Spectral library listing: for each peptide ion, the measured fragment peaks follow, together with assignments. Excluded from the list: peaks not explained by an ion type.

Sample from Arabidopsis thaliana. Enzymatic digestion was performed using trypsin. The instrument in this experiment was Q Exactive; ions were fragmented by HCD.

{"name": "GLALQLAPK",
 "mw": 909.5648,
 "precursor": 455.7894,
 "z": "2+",
 "peaks": [[70.066, 597, "Imm-P"], [84.045, 338, "Imm-Q-NH3"], [84.081, 615, "Imm-K-NH3"], [86.097, 4677, "Imm-L/I"], [101.071, 542, "Imm-Q"], [129.102, 793, "y1-H2O"], [130.086, 316, "y1-NH3"], [143.118, 9999, "a2"], [147.112, 633, "y1"], [157.134, 1260, "internal LA-CO"], [171.113, 4880, "b2"], [185.128, 600, "internal LA"], [226.155, 524, "y2-H2O"], [242.150, 2463, "b3"], [244.165, 3071, "y2"], [313.186, 923, "internal ALQ"], [315.203, 1122, "y3"], [355.234, 290, "b4"], [426.270, 602, "internal LALQ"], [428.286, 621, "y4"], [539.320, 416, "y5-NH3"], [556.346, 1010, "y5"], [669.429, 967, "y6"], [740.465, 1359, "y7"]]}
Conf.: very high, 99%

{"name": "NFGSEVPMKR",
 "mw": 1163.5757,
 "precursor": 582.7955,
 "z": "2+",
 "peaks": [[84.045, 1276, "Imm-E-H2O"], [84.081, 2319, "Imm-K-NH3"], [87.056, 487, "a1"], [102.055, 402, "Imm-E"], [120.081, 3625, "Imm-F"], [175.119, 1942, "y1"], [234.123, 9999, "a2"], [245.091, 848, "b2-NH3"], [262.118, 3779, "b2"], [302.113, 794, "b3-NH3"], [319.139, 892, "b3"], [452.240, 1387, "y8^2"], [525.770, 1199, "y9^2"], [531.307, 5893, "y4"], [630.375, 2254, "y5"], [759.413, 1291, "y6"], [846.448, 2311, "y7"], [903.468, 7074, "y8"]]}
Conf.: very high, 99%